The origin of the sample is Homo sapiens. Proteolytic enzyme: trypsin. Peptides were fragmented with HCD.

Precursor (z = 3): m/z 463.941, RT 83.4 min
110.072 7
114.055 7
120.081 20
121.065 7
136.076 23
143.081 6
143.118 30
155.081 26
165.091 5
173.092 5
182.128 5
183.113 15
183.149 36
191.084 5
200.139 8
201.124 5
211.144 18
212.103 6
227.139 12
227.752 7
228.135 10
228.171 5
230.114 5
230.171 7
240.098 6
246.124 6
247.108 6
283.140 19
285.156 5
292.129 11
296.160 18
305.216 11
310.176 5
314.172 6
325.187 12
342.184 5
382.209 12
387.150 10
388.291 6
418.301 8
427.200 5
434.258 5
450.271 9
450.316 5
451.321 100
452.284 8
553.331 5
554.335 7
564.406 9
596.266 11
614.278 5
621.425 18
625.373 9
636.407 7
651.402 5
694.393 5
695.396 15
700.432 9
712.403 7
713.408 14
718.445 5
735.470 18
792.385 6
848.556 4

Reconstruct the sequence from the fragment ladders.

The precursor at m/z 463.941 with charge 3+ has a neutral mass of 1388.801 Da.

Start at 19.018 (water plus a proton) and follow the y series from the C-terminus:
y1 451.321: +432.303 = K(+304.21)
y2 564.406: +113.085 = L/I
y3 621.425: +57.019 = G
y4 735.470: +114.045 = N
y5 848.556: +113.086 = L/I
The gap from the last y ion to the whole peptide (MH+) is 541.25, which corresponds to an open gap

b ions, from the N-terminus, starting at a proton (1.007):
b1 114.055: +113.048 = A with the terminal +42.01
b2 227.139: +113.084 = L/I
b3 314.172: +87.033 = S

Between the cleavages of b 314.172 and y 848.556, by the precursor mass: 228.09 = possibly M + P, or N + N (order not shown)

So far the sequence reads (+42.01)-ALS{228.09}LNGLK(+304.21), with masses in place of the unread parts. L is written for L/I.

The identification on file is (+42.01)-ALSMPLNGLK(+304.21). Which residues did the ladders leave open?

- MP: calculated 228.093, observed 228.09
Its calculated mass is 1388.802 Da, and the precursor gives 1388.801.

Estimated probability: 99%
Fragment annotation: 114.06 = b_1; 227.14 = b_2; 285.16 = int(LNG); 296.16 = b_3-H2O; 305.22 = whole tag; 314.17 = b_3; 325.19 = int(PLN); 342.18 = int(MPL); 382.21 = int(PLNG); 427.20 = b_4-H2O; 451.32 = y_1; 564.41 = y_2; 621.43 = y_3; 718.45 = y_4-NH3; 735.47 = y_4; 848.56 = y_5